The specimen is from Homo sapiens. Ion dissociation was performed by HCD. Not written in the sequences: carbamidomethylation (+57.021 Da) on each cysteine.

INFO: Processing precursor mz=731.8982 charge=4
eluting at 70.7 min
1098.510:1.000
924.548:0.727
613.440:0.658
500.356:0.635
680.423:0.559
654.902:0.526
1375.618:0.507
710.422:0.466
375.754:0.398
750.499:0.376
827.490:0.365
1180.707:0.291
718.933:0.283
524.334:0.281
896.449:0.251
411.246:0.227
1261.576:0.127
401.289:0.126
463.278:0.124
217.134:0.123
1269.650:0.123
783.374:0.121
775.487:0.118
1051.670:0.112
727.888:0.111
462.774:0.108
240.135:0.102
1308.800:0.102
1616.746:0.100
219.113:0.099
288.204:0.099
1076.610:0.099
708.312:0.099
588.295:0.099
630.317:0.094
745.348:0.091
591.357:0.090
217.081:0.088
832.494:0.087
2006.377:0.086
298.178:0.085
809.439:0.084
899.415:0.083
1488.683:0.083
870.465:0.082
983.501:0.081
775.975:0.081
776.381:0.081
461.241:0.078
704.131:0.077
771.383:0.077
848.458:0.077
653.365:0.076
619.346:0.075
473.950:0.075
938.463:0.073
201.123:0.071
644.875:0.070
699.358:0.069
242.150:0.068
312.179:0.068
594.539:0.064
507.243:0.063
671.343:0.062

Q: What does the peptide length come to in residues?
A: Its length is 25 residues.

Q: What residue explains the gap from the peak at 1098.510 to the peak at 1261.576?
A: Gap of 163.066 observed, consistent with residue mass 163.063 for tyrosine (Y).

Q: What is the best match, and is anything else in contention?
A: [-17.0265]-QLEDGRTLSDYNIQKESTLHLVLRL
Conf.: highly likely

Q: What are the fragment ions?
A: y(2) +RL (288.204), y(3) +L (401.289), y(4) +V (500.356), y(5) +L (613.440), y(6) +H (750.499), y(6)++ (375.754), y(9) +STL (1051.670), y(10) +E (1180.707), y(11) +K (1308.800), y(11)++ (654.902), y(12)++ +Q (718.933), y(13)++ +I (775.487), y(14)++ +N (832.494), y(24)++++ (704.131), b(7) (783.374), b(8) +L (896.449), b(10) +SD (1098.510), b(11) +Y (1261.576), b(12) +N (1375.618), b(13) +I (1488.683), b(14) +Q (1616.746), b(20)+++ (771.383), y(12)-NH3++ (710.422), LS internal (201.123), ES internal (217.081), IQ internal (242.150)